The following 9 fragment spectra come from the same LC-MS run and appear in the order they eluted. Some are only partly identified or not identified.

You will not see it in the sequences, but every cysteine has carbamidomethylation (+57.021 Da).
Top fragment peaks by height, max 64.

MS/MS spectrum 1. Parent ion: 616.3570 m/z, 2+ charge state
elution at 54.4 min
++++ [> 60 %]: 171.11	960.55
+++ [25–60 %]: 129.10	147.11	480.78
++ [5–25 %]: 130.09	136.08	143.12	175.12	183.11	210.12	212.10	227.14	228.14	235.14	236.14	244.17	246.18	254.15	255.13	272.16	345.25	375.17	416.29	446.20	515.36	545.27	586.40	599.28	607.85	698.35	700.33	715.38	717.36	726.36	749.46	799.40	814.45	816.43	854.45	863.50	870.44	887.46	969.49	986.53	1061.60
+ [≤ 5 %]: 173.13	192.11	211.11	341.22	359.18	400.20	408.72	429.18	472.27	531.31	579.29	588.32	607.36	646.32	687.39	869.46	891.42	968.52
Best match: [+42.0106]-KTPNYAVAVVK, 0.90
Error: +1.8 ppm
Intensity explained: 81%
From protein: Transferrin (692564, O97158)
Location: 451-461
Fragment matches:
mz,ion
129.10,y_1-H2O+
130.09,y_1-NH3+
136.08,Imm-Y
143.12,a_1+
147.11,y_1+
171.11,b_1+
212.10,int PN
244.17,a_2+
246.18,y_2+
254.15,b_2-H2O+
255.13,b_2-NH3+
272.16,b_2+
341.22,a_3+
345.25,y_3+
359.18,b_6++
375.17,int PNY
400.20,b_7-NH3++
408.72,b_7++
416.29,y_4+
446.20,int PNYA
472.27,y_9-NH3++
480.78,y_9++
515.36,y_5+
531.31,y_10++
545.27,int PNYAV
586.40,y_6+
607.85,precursor-NH3++
646.32,b_5+
700.33,b_6-NH3+
717.36,b_6+
749.46,y_7+
799.40,b_7-NH3+
816.43,b_7+
863.50,y_8+
869.46,b_8-H2O+
870.44,b_8-NH3+
887.46,b_8+
960.55,y_9+
968.52,b_9-H2O+
986.53,b_9+
1061.60,y_10+

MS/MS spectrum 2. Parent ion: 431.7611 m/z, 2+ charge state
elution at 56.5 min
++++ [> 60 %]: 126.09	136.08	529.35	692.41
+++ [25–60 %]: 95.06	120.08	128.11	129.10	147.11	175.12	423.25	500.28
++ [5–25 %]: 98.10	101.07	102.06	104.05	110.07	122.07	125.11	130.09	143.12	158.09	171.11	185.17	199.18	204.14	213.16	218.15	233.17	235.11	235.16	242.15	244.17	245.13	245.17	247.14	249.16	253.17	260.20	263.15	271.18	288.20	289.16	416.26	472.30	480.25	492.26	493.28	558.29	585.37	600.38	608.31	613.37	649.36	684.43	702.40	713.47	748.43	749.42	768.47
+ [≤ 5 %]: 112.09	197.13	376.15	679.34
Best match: IVEM[+15.9949]LIK with an M+1 precursor, 0.65
Fragment matches:
mz,ion
102.06,Imm-E
104.05,Imm-M
129.10,y_1-H2O+
130.09,y_1-NH3+
147.11,y_1+
185.17,a_2+
213.16,b_2+
260.20,y_2+
649.36,y_5+
684.43,y_6-CH4SO+
748.43,y_6+

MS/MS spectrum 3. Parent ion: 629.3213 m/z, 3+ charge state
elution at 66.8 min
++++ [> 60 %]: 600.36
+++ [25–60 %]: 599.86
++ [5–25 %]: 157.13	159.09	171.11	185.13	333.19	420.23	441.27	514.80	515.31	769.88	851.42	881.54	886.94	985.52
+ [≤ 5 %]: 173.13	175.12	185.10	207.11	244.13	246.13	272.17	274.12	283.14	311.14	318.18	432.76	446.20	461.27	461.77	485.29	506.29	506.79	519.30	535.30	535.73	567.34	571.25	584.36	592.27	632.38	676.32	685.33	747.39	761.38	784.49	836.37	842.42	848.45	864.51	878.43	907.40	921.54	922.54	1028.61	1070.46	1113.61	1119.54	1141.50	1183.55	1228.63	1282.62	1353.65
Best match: IAYGD[-18.0106]GVDKHTDLVSWK, 0.80; alternatively IAYGDGVD[-18.0106]KHTDLVSWK, 0.05
From protein: Low molecular mass lipoprotein PBMHP-12 (P09335)
Location: 137-153
Fragment matches under the best match:
mz,ion
157.13,a_2+
159.09,Imm-W
185.13,b_2+
311.14,int GD[-18.0106]GV
333.19,y_2+
420.23,y_3+
519.30,y_4+
632.38,y_5+
761.38,y_14-NH3++
769.88,y_14++
842.42,y_15-H2O++
848.45,y_7+
851.42,y_15++
878.43,y_16-NH3++
886.94,y_16++
985.52,y_8+
1113.61,y_9+
1228.63,y_10+

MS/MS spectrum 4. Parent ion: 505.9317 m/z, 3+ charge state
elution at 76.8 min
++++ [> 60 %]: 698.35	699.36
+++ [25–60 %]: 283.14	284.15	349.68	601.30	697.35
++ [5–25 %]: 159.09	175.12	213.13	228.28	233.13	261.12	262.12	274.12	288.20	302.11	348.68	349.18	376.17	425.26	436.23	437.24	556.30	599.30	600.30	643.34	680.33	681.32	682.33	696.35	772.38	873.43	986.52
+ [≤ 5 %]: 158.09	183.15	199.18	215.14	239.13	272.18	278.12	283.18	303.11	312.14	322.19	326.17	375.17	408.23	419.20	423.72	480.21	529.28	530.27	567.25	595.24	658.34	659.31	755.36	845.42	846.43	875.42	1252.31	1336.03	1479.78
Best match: KVDWLTESMHLR with an M+1 precursor, 0.99
Intensity explained: 16%
From protein: Eukaryotic initiation factor 4A (692781, Q1HPW2)
Location: 298-309
Fragment matches:
mz,ion
158.09,y_1-NH3+
159.09,Imm-W
175.12,y_1+
213.13,y_3++
288.20,y_2+
326.17,b_3-NH3+
408.23,y_3-NH3+
425.26,y_3+
529.28,b_4+
556.30,y_4+
643.34,y_5+
755.36,y_6-NH3+
772.38,y_6+
873.43,y_7+
986.52,y_8+

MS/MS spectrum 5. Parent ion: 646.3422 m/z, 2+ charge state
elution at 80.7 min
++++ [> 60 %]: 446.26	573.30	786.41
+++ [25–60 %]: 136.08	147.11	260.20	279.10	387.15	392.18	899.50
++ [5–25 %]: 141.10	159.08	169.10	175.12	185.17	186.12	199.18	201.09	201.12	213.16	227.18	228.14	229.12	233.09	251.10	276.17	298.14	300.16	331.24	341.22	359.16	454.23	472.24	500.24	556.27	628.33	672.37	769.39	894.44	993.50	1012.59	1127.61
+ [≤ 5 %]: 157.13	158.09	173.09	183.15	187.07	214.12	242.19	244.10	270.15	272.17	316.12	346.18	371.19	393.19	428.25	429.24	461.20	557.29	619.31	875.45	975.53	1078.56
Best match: YDLLNVPAETR with an M+1 precursor, 0.99
Intensity explained: 60%
Fragment matches:
mz,ion
136.08,Imm-Y
141.10,int PA-CO
158.09,y_1-NH3+
169.10,int PA
173.09,int AE-CO
175.12,y_1+
186.12,int NV-CO
199.18,int LL-CO
201.09,int AE
201.12,int DL-CO
214.12,int NV
227.18,int LL
228.14,int LN
229.12,int DL
251.10,a_2+
276.17,y_2+
279.10,b_2+
298.14,int PAE
341.22,int LLN
392.18,b_3+
556.27,y_5-NH3+
573.30,y_5+
619.31,b_5+
672.37,y_6+
769.39,y_7-NH3+
786.41,y_7+
899.50,y_8+
1012.59,y_9+
1127.61,y_10+

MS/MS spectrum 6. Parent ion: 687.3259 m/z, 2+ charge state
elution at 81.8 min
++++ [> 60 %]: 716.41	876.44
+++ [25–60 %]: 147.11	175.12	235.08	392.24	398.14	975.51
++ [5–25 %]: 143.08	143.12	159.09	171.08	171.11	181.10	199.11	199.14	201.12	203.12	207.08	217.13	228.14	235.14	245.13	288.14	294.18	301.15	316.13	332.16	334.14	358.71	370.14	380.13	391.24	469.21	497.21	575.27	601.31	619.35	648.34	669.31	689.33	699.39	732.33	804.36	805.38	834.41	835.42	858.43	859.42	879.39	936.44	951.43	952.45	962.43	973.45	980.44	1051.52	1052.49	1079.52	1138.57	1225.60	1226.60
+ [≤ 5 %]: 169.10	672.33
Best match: M[+15.9949]SYVCPPSFIR with an M+1 precursor, 0.99
Intensity explained: 56%
From protein: C-type lectin domain-containing protein (A0A8R1WGG8)
Location: 36-46
Fragment matches:
mz,ion
171.08,b_2-CH4SO+
175.12,y_1+
207.08,a_2+
235.08,b_2+
332.16,int PSF
334.14,b_3-CH4SO+
358.71,y_6++
370.14,a_3+
380.13,b_3-H2O+
398.14,b_3+
469.21,a_4+
497.21,b_4+
619.35,y_5+
699.39,y_6-NH3+
716.41,y_6+
858.43,y_7-H2O+
859.42,y_7-NH3+
876.44,y_7+
975.51,y_8+
1138.57,y_9+
1225.60,y_10+
1226.60,y_10+ isotope

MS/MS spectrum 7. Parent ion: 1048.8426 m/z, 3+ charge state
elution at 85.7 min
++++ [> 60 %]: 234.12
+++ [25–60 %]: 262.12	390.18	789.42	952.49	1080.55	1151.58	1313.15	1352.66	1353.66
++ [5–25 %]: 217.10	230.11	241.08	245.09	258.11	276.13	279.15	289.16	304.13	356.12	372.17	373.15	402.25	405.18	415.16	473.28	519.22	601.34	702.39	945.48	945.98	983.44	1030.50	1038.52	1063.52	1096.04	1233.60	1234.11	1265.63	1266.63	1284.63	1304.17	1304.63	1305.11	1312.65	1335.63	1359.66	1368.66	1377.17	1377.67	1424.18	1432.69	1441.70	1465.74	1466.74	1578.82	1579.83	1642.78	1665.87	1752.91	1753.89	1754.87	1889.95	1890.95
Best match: NFQEGTYLDN[+0.9840]AHSSLLSNAQYSTQAINR with an M+1 precursor, 0.90
Intensity explained: 84%
From protein: Uncharacterized protein (A0A8R2M5H8)
Location: 115-142
Fragment matches:
mz,ion
230.11,int TQ
234.12,a_2+
245.09,b_2-NH3+
258.11,int QE
262.12,b_2+
276.13,int FQ
289.16,y_2+
372.17,b_3-H2O+
373.15,b_3-NH3+
390.18,b_3+
402.25,y_3+
405.18,int FQE
473.28,y_4+
519.22,b_4+
601.34,y_5+
702.39,y_6+
789.42,y_7+
945.48,y_17++
945.98,y_17++ isotope
952.49,y_8+
1038.52,y_19++
1063.52,y_9-NH3+
1080.55,y_9+
1096.04,y_20++
1151.58,y_10+
1234.11,y_22++
1265.63,y_11+
1266.63,y_11+ isotope
1284.63,y_23++
1304.63,y_24-NH3++
1313.15,y_24++
1335.63,y_12-NH3+
1352.66,y_12+
1353.66,y_12+ isotope
1368.66,y_25-H2O++
1377.67,y_25++
1432.69,y_26-H2O++
1441.70,y_26++
1465.74,y_13+
1466.74,y_13+ isotope
1578.82,y_14+
1579.83,y_14+ isotope
1665.87,y_15+
1752.91,y_16+
1889.95,y_17+
1890.95,y_17+ isotope

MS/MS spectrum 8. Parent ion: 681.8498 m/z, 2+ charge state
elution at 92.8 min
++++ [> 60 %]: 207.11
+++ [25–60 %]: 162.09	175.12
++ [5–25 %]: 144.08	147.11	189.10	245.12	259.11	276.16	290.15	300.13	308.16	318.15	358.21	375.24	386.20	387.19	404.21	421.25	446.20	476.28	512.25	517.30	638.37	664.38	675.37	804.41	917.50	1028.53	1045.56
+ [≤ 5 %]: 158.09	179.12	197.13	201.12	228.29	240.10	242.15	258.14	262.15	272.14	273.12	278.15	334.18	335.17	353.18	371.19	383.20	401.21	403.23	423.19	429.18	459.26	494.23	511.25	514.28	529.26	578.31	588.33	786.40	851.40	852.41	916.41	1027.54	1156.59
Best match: [+42.0106]-FQQLESAIQEK, 0.85
Error: +1.7 ppm
Intensity explained: 46%
From protein: Stathmin (692907, A0A8R2C7C4)
Location: 232-242
Fragment matches:
mz,ion
147.11,y_1+
162.09,a_1+
242.15,int QL
258.14,y_2-H2O+
276.16,y_2+
290.15,a_2+
300.13,b_2-H2O+
318.15,b_2+
353.18,int QLE-H2O
371.19,int QLE
386.20,y_3-H2O+
387.19,y_3-NH3+
401.21,int LESA
404.21,y_3+
429.18,b_3-NH3+
446.20,b_3+
514.28,y_9-H2O++
517.30,y_4+
578.31,y_10-H2O++
588.33,y_5+
675.37,y_6+
786.40,y_7-H2O+
804.41,y_7+
917.50,y_8+
1027.54,y_9-H2O+
1028.53,y_9-NH3+
1045.56,y_9+
1156.59,y_10-NH3+

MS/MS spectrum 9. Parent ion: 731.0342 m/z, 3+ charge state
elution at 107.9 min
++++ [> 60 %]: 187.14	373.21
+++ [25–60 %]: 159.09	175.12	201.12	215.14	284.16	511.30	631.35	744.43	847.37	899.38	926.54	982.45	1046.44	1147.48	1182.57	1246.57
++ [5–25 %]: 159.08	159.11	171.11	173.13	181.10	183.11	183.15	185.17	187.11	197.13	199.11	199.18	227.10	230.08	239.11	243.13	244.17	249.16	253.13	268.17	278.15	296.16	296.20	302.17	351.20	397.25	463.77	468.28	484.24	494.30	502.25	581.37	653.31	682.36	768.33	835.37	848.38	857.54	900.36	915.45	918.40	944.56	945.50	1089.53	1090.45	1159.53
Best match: YPGLTVLLSVGGDADTEEPEK with an M+1 precursor, 0.90
Intensity explained: 30%
Fragment matches:
mz,ion
187.11,y_3++
230.08,int GGD
268.17,int PGL
373.21,y_3+
468.28,int PGLTV
484.24,y_4-H2O+
502.25,y_4+
581.37,int PGLTVL
631.35,b_6+
744.43,b_7+
847.37,y_7+
918.40,y_8+
926.54,b_9-H2O+
944.56,b_9+
1090.45,y_10+
1147.48,y_11+
1246.57,y_12+

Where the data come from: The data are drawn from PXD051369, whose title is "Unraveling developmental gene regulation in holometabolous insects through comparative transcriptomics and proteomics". Biological source: Bombyx mori. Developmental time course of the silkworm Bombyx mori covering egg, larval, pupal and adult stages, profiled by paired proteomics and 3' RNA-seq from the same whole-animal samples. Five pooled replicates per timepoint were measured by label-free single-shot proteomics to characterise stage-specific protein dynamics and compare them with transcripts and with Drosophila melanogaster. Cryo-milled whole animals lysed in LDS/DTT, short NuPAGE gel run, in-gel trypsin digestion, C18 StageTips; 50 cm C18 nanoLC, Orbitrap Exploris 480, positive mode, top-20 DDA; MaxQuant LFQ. Sample conditions: material: whole animal; time: pupa, day 3 post-pupation; stage: pupa. The proteins had been digested by trypsin. Measured on Orbitrap Exploris 480 (HCD).